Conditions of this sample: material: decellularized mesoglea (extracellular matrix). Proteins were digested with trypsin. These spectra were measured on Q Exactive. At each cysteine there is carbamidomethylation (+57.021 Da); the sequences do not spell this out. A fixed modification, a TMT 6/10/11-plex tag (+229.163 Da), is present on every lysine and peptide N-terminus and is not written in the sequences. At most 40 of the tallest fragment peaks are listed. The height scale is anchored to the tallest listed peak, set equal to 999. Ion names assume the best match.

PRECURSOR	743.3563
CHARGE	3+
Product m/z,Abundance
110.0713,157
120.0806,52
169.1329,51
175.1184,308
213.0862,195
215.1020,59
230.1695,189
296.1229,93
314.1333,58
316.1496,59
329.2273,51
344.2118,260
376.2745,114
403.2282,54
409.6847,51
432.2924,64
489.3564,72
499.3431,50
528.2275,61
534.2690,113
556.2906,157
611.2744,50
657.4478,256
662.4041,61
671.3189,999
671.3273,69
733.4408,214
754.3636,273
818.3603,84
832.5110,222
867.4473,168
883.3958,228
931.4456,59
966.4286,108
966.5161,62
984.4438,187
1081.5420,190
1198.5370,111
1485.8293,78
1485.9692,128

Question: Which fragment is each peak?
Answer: y1 at 175.1184; y3 at 403.2282; y4 at 534.2690; y5 at 671.3273; y6 at 818.3603; y6++ at 409.6847; y7 at 931.4456; b1 at 344.2118; b3 at 556.2906; b4 at 671.3189; b6 at 883.3958; b7 at 984.4438; b9 at 1198.5370; y6-CH4SO at 754.3636; y7-CH4SO at 867.4473; y8-CH4SO at 966.5161; y9-CH4SO at 1081.5420; b7-H2O at 966.4286; internal-PD at 213.0862; internal-VD at 215.1020; internal-PDT-H2O at 296.1229; internal-PDT at 314.1333; internal-DTV at 316.1496; internal-PDTVD at 528.2275; imm. H at 110.0713; tag ion at 230.1695

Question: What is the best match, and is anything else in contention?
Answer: NPDDPDTVDVIM(+15.99)HMLDR, probability 0.99